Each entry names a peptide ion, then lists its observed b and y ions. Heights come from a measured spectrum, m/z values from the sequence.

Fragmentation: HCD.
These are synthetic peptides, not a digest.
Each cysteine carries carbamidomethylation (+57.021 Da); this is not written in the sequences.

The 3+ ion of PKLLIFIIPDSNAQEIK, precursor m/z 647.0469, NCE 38
147.113	22 <y1>
226.155	27 <b2>
260.197	19 <y2>
339.239	25 <b3>
356.741	4 <b6^2+>
389.239	9 <y3>
452.323	34 <b4>
501.249	34 <y9^2+>
517.298	14 <y4>
565.407	36 <b5>
588.335	18 <y5>
702.378	9 <y6>
712.476	99 <b6>
789.410	42 <y7>
825.560	77 <b7>
904.437	34 <y8>
938.644	6 <b8>
1001.490	100 <y9>
1114.574	4 <y10>

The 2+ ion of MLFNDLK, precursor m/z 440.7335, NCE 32
147.113	20 <y1>
245.132	19 <b2>
260.197	51 <y2>
375.224	16 <y3>
392.200	1 <b3>
489.267	22 <y4>
636.335	100 <y5>
749.419	46 <y6>

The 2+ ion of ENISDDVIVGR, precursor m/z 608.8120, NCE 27
175.119	2 <y1>
232.140	20 <y2>
244.093	38 <b2>
331.209	19 <y3>
357.177	7 <b3>
444.209	2 <b4>
444.293	23 <y4>
487.269	3 <y9^2+>
543.361	12 <y5>
658.388	19 <y6>
773.415	30 <y7>
860.447	100 <y8>
973.531	26 <y9>

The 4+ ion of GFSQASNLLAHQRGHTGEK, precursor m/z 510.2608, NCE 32
147.113	24 <y1>
205.097	28 <b2>
292.129	8 <b3>
333.177	9 <y3>
374.192	6 <y10^3+>
434.225	18 <y4>
456.736	9 <y8^2+>
516.606	12 <y14^3+>
525.265	29 <y9^2+>
540.285	19 <y15^3+>
560.784	82 <y10^2+>
582.971	6 <y16^3+>
611.982	5 <y17^3+>
617.326	76 <y11^2+>
628.305	8 <y6>
673.868	31 <y12^2+>
730.889	30 <y13^2+>
774.406	65 <y14^2+>
784.406	5 <y7>
805.384	4 <b8>
809.924	100 <y15^2+>
912.465	8 <y8>
1120.561	8 <y10>
1233.645	4 <y11>

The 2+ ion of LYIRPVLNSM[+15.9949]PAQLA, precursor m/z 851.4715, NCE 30
203.139	10 <y2>
277.155	11 <b2>
331.198	12 <y3>
402.235	2 <y4>
485.298	3 <b8^2+>
499.287	40 <y5>
528.814	15 <b9^2+>
546.340	20 <b4>
602.331	14 <b10^2+>
650.858	3 <b11^2+>
686.376	6 <b12^2+>
742.461	12 <b6>
750.406	7 <b13^2+>
806.948	8 <b14^2+>
855.545	16 <b7>
969.588	21 <b8>
1056.620	12 <b9>
1203.655	100 <b10>
1371.745	15 <b12>

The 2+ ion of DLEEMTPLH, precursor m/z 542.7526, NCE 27
156.077	72 <y1>
229.118	78 <b2>
269.161	8 <y2>
299.655	4 <y5^2+>
358.161	29 <b3>
364.176	2 <y6^2+>
366.214	100 <y3>
428.697	5 <y7^2+>
467.261	48 <y4>
485.239	3 <y8^2+>
487.203	16 <b4>
598.302	45 <y5>
618.244	3 <b5>
719.292	3 <b6>
727.344	71 <y6>
856.387	90 <y7>

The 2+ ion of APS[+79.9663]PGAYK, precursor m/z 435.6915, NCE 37
147.113	92 <y1>
169.097	35 <b2>
268.147	15 <y5^2+>
310.176	49 <y2>
336.096	10 <b3>
381.213	22 <y3>
400.173	38 <y7^2+>
438.235	37 <y4>
490.170	11 <b5>
535.287	100 <y5>
561.207	2 <b6>
702.286	7 <y6>

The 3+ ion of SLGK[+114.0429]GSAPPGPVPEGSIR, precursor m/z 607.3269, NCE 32
175.119	5 <y1>
201.123	6 <b2>
329.680	23 <y6^2+>
406.717	3 <b8^2+>
427.740	1 <y8^2+>
432.257	12 <y4>
483.754	2 <b10^2+>
500.283	4 <b4>
504.777	6 <y10^2+>
532.280	2 <b11^2+>
553.304	45 <y11^2+>
557.304	1 <b5>
561.299	8 <y5>
644.336	1 <b6>
658.352	100 <y6>
715.373	16 <b7>
757.420	6 <y7>
810.429	2 <y16^2+>
812.426	3 <b8>
854.473	17 <y8>
911.495	19 <y9>
966.500	19 <b10>
1008.547	31 <y10>
1105.600	9 <y11>
1162.621	3 <b12>
1320.691	1 <y14>

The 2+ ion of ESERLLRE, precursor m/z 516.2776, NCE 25
148.060	10 <y1>
304.162	5 <y2>
343.719	15 <y5^2+>
408.240	2 <y6^2+>
417.246	5 <y3>
442.751	25 <b7^2+>
451.756	100 <y7^2+>
502.226	3 <b4>
530.330	7 <y4>
728.394	3 <b6>

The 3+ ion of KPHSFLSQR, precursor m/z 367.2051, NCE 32
175.119	51 <y1>
182.111	1 <b3^2+>
195.608	1 <y3^2+>
226.155	11 <b2>
252.150	1 <y4^2+>
299.161	1 <b5^2+>
303.178	12 <y2>
363.214	6 <b3>
390.210	100 <y3>
437.730	12 <y7^2+>
450.246	6 <b4>
486.257	4 <y8^2+>
503.294	45 <y4>
597.314	6 <b5>
650.362	15 <y5>
737.394	31 <y6>
874.453	3 <y7>